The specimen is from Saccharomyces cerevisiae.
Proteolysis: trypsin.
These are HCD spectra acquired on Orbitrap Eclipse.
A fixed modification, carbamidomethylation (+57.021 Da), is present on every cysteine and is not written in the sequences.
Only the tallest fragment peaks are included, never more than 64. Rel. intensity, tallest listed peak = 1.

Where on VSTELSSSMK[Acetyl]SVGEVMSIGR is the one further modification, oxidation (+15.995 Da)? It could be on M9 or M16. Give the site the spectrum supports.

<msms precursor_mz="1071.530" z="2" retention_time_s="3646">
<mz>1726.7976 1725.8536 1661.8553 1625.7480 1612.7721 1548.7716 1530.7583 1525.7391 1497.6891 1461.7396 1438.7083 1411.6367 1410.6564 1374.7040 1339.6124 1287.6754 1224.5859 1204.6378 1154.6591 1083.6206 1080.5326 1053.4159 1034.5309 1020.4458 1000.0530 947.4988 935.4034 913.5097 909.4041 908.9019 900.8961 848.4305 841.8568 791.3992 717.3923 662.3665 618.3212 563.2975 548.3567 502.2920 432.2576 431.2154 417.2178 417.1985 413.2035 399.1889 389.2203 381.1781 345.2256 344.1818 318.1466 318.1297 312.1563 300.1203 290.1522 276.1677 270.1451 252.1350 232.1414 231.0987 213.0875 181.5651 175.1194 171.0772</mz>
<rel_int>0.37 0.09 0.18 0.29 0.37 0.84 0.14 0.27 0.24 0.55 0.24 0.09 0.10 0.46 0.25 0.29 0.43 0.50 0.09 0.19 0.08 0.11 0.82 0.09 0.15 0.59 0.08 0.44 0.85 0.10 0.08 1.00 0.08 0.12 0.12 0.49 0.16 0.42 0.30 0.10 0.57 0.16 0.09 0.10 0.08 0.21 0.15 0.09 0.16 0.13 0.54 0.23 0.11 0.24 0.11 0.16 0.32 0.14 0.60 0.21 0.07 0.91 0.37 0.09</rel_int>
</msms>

Putting the modification on M9 matches y8 at 848.4305, y9 at 947.4988 and y10 at 1034.5309; putting it on M16 does not. The location is M9: VSTELSSSM[Oxidation]K[Acetyl]SVGEVMSIGR.

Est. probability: 0.99
Ions assigned: y8 848.4305 | y15-CH4SO 1548.7716 | y10 1034.5309 | y2 232.1414 | y9 947.4988 | y4 432.2576 | y14-CH4SO 1461.7396 | internal M[Oxidation]K[Acetyl] 318.1466 | y11 1204.6378 | y6 662.3665 | y13-CH4SO 1374.7040 | y5 563.2975 | y15 1612.7721 | y1 175.1194 | b3-H2O 270.1451 | y12-CH4SO 1287.6754 | y14 1525.7391 | internal STE-H2O 300.1203 | y13 1438.7083 | internal STE 318.1297 | b4-H2O 399.1889 | internal TE 231.0987 | y16-CH4SO 1661.8553 | y3 345.2256 | internal STEL 431.2154 | internal TEL 344.1818 | internal M[Oxidation]K[Acetyl]-CO 290.1522 | b4 417.1985 | y16 1725.8536 | internal TE-H2O 213.0875